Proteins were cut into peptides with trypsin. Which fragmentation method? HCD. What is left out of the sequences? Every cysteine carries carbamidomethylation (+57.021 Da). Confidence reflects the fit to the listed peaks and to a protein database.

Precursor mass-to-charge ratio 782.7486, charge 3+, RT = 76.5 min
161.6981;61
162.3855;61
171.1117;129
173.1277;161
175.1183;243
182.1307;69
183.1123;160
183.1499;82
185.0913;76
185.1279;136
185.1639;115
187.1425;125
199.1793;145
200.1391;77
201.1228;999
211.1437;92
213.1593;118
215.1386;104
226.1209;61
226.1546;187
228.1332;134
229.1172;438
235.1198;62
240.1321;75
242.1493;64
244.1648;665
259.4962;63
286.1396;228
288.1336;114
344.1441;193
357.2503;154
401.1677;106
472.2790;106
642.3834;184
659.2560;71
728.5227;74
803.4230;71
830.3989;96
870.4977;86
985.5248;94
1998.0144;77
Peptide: DIGTGCLLFASLLDDIGIDLPK
Conf.: strong
Chemical formula: C105H172N24O34S
Calculated mass: 2345.2188 Da
Cleavages seen: 9 of 21
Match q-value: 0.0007
Assigned peaks:
m/z 201.1228: a2
m/z 244.1648: y2
m/z 229.1172: b2
m/z 286.1396: b3
m/z 344.1441: internal LDD
m/z 226.1546: y2-18
m/z 642.3834: y6
m/z 357.2503: y3
m/z 228.1332: y4-17^2
m/z 171.1117: internal IG
m/z 401.1677: internal DDIG
m/z 472.2790: y4
m/z 830.3989: b8
m/z 985.5248: y9
m/z 211.1437: internal LP
m/z 870.4977: y8
m/z 183.1499: internal LP-28